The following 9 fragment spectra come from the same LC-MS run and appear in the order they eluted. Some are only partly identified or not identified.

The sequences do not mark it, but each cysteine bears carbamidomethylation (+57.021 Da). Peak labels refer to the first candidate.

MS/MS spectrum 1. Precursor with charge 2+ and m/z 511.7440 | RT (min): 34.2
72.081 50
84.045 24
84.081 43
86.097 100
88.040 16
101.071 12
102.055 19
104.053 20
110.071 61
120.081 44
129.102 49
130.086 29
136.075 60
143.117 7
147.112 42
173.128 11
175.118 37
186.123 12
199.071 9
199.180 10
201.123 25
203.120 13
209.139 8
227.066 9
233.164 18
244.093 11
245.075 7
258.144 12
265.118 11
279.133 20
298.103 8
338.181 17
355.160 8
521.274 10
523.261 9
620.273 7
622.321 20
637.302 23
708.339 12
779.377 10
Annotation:
147.112	y1 +K
521.274	y5
622.321	y6 +T
129.102	y1-18
130.086	y1-17
102.055	a1
72.081	imm(V)
84.045	imm(E-18)
84.081	imm(K-17)
88.040	imm(D)
104.053	imm(M)
Best candidate: EGDVTSGMVK
Probability correct: 0.75
Could also be: none

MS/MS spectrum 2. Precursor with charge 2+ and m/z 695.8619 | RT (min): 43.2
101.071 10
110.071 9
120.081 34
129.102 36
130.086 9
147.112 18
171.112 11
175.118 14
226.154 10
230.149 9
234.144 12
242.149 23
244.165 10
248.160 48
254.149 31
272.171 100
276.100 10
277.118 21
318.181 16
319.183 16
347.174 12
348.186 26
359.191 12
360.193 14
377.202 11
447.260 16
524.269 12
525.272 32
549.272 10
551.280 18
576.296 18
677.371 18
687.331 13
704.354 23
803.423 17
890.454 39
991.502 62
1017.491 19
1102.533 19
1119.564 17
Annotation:
147.112	y1 +K
234.144	y2 +S
803.423	y6
890.454	y7 +S
129.102	y1-18
130.086	y1-17
Best candidate: KSDIGSRPRCSK
Probability correct: 0.60
Could also be: TLGSTRRGNESGR - 0.10

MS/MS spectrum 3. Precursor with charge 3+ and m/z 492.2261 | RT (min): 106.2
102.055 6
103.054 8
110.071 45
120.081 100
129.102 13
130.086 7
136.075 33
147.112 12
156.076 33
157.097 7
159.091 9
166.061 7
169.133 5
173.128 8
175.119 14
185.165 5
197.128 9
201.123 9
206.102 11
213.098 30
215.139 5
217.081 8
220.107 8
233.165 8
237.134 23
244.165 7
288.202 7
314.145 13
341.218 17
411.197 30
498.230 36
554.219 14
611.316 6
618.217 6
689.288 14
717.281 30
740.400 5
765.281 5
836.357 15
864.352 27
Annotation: no ion series assigned
Best candidate: no reliable match

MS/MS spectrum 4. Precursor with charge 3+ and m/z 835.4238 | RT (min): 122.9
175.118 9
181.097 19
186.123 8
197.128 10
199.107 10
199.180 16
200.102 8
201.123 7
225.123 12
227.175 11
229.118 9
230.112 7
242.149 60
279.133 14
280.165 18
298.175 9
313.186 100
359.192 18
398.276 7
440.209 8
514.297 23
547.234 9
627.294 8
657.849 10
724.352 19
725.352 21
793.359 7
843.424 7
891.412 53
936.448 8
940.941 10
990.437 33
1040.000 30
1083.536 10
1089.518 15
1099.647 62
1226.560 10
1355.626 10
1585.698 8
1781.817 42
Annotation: no ion series assigned
Best candidate: unidentified

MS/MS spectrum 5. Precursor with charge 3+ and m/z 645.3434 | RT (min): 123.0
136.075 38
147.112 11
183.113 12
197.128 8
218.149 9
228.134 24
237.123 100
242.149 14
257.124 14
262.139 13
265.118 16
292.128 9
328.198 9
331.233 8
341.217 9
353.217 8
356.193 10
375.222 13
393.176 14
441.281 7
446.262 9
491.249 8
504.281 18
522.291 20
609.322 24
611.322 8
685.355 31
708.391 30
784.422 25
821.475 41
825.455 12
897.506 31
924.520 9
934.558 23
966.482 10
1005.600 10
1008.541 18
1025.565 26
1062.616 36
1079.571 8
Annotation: no ion series assigned
Best candidate: unknown
Seems to contain ions of: GAVGALLVYDIAK [z=2] - y1 147.112, y2 218.149, b3 228.134, y3 331.233, b5 356.193, y4 446.262, y5 609.322, y6 708.391, y7 821.475, y8 934.558, y9 1005.600, y10 1062.616

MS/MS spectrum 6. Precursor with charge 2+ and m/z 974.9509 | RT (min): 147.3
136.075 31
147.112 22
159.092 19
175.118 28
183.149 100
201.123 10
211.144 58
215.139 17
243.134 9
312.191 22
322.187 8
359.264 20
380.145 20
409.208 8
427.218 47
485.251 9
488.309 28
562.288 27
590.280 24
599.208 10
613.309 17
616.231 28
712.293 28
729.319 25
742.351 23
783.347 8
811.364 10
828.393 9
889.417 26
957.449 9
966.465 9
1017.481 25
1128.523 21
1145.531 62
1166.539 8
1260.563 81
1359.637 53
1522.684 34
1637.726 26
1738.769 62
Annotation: no ion series assigned
Best candidate: unassigned

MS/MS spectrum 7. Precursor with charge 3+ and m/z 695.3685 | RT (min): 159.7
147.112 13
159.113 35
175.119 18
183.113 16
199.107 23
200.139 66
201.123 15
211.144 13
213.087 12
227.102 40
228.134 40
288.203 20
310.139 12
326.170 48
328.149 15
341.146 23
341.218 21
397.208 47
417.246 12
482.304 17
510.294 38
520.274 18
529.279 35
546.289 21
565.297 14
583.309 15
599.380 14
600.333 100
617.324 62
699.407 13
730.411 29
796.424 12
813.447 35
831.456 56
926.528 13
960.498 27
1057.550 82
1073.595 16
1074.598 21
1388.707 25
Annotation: no ion series assigned
Best candidate: unassigned
Seems to contain ions of: NLISPDLGVVFLNVPENLK [z=3] - y1 147.112, b2 228.134, b3 341.218, y5 600.333, y6 699.407, y7 813.447, y8 926.528, y9 1073.595

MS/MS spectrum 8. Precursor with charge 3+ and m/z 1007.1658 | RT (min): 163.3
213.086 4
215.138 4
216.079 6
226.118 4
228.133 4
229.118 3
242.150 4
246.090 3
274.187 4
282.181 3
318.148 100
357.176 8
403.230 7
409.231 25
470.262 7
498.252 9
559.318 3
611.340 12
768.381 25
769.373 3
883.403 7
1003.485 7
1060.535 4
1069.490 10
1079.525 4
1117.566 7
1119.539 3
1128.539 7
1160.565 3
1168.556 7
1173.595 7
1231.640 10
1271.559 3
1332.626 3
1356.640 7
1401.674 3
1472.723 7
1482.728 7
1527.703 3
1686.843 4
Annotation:
409.231	y3 +PHR
768.381	y6 +PFD
883.403	y7 +D
1069.490	y8 +W
1168.556	y9 +V
1527.703	y12 +MDL
498.252	b5
611.340	b6 +L
470.262	a5
282.181	internal-ALP
Best candidate: LPDTALPTLQNGTAVMDLVWDPFDPHR
Probability correct: 0.90
Could also be: none

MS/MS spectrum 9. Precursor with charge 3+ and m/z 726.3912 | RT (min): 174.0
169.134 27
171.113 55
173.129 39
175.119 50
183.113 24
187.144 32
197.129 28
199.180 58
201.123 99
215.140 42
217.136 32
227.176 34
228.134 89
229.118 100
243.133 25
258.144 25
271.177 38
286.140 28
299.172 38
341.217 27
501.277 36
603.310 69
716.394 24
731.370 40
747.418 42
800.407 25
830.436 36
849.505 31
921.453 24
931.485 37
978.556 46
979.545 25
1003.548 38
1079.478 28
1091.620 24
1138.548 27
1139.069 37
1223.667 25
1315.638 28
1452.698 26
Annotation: no ion series assigned
Best candidate: no reliable match

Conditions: The biological source of the sample is Mus musculus. Conditions of this sample: material: whole brain; genotype: wild type (Grb2 fl/fl control). Digested with trypsin. For these measurements the instrument was Q Exactive Plus and fragmentation was done by HCD.